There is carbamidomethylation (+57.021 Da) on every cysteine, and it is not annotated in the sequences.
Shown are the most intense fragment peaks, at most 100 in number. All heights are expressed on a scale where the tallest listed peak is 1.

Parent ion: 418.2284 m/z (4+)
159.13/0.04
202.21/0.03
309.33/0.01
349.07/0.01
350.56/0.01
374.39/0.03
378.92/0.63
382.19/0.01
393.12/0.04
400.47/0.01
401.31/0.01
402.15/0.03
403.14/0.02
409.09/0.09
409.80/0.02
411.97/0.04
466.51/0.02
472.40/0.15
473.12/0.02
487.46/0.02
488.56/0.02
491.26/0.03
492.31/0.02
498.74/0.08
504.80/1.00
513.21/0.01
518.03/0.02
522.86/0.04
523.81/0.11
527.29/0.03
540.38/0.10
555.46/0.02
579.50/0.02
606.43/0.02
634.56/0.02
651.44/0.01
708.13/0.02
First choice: TGPPCIALKDVDGAKK (confident)
Formula: C72H124N20O23S | Calculated mass: 1668.8869 Da | Bonds covered: 8 of 15 | Order not shown by the fragments: P4-C5, L8-D10, V11-D12, G13-K16
Marked peaks: 202.21 (y4++); 487.46 (y9++); 522.86 (y10++); 579.50 (y11++); 472.40 (y13+++); 504.80 (y14+++); 523.81 (y15+++); 159.13 (b2); 527.29 (b10++)

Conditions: The sample derives from Magallana gigas. Conditions of this sample: material: gill mitochondria; extract: phosphoprotein-enriched mitochondrial proteins. Digestion protease: trypsin. Fragment m/z values are accurate only to about 0.5.